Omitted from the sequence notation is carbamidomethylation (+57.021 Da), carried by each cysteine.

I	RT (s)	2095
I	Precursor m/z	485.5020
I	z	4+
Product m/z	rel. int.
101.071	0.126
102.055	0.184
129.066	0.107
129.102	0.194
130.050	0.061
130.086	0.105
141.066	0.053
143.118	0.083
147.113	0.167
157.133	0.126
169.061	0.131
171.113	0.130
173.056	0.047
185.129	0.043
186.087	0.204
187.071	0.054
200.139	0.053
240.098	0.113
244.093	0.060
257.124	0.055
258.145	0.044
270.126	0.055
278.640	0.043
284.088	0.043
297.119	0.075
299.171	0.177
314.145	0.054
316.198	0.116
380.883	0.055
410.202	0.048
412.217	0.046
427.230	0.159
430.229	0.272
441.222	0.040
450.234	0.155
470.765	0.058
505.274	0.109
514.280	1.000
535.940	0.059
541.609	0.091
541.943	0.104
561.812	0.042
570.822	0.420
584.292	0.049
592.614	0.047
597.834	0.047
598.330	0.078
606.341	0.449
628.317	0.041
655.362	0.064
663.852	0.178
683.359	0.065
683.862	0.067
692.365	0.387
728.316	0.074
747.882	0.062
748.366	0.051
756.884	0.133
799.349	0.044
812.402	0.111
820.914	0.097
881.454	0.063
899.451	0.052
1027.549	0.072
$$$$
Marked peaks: 101.071 Imm-Q | 102.055 Imm-E | 129.102 y1-H2O | 130.086 y1-NH3 | 143.118 a2 | 147.113 y1 | 157.133 internal AI-CO | 169.061 internal EG-H2O | 171.113 b2 | 173.056 internal GD | 185.129 internal AI | 186.087 internal GQ | 187.071 internal EG | 244.093 internal GDA | 257.124 internal QQ | 258.145 y2-H2O | 299.171 b3 | 314.145 internal GQQ | 380.883 y10+++ | 410.202 b4-NH3 | 412.217 y4-H2O | 427.230 b4 | 430.229 y4 | 470.765 y8++ | 505.274 y9-H2O++ | 514.280 y9++ | 561.812 y10-H2O++ | 570.822 y10++ | 606.341 y11++ | 663.852 y12++ | 683.359 y13-H2O++ | 683.862 y13-H2O++ iso1 | 692.365 y13++ | 728.316 b7 | 747.882 y14-H2O++ | 748.366 y14-NH3++ | 756.884 y14++ | 812.402 y15-NH3++ | 820.914 y15++ | 1027.549 y9
Likeliest peptide: IGQQEGDAISERPKPGEK
Match confidence: near certain, 99%
Elemental formula: C81H135N25O30
Monoisotopic mass: 1937.9807 Da
Error: -0.9 ppm
Cleavages seen: 11 of 17
Protein: LINE-1 type transposase domain-containing protein 1 (L1td1, Q587J6)
Position in protein: 87-104
Species: Mus musculus
Measured neutral mass: 1937.979 Da
Order not shown by the fragments: I1-G2, E11-K14, P15-E17

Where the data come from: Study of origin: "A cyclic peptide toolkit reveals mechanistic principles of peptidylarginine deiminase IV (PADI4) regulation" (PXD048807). Organism: Mus musculus. Conditions of this sample: strain: E14 mouse embryonic stem cells; material: cell lysate; genotype: stable expression of human PADI4; extract: cyclic peptide pull-down. The digestion used trypsin. Spectra were acquired by HCD fragmentation; the instrument was Q Exactive.